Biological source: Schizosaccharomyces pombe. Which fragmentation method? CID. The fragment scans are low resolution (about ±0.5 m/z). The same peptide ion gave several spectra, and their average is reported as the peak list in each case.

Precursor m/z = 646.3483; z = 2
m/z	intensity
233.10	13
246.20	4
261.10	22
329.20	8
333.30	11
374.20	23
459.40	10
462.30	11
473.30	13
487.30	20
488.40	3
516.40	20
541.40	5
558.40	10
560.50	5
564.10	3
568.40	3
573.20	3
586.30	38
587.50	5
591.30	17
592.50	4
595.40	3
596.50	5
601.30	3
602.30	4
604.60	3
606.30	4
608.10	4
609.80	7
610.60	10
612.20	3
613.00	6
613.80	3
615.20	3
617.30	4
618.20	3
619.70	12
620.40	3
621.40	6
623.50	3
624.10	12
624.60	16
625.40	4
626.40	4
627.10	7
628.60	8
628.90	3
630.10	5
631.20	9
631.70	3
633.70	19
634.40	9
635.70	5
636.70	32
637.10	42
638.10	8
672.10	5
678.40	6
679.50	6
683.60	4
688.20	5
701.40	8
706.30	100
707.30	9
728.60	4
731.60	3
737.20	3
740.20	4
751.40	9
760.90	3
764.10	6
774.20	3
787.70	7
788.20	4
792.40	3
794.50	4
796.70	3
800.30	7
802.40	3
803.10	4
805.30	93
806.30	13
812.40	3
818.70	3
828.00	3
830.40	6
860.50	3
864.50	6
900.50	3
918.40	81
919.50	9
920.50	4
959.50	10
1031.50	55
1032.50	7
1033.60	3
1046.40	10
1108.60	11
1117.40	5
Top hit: FLILVDEESAR 99%
Mods: none; Monoisotopic mass: 1290.6820 Da; Matched intensity: 61%; Bond coverage: 8 of 10; Source protein: Nucleoporin nup107 (nup107, Q10331); Protein positions: 518-528; Organism: Schizosaccharomyces pombe
Fragment ions: 233.10 is a2, 246.20 is y2, 261.10 is b2, 333.30 is y3, 374.20 is b3, 462.30 is y4, 487.30 is b4, 488.40 is b4 isotope, 516.40 is y9 2+, 558.40 is a5, 568.40 is b5-H2O, 573.20 is y5-H2O, 586.30 is b5, 591.30 is y5, 637.10 is p-H2O 2+, 701.40 is b6, 706.30 is y6, 707.30 is y6 isotope, 802.40 is a7, 805.30 is y7, 806.30 is y7 isotope, 812.40 is b7-H2O, 830.40 is b7, 900.50 is y8-H2O, 918.40 is y8, 919.50 is y8 isotope, 959.50 is b8, 1031.50 is y9, 1032.50 is y9 isotope, 1046.40 is b9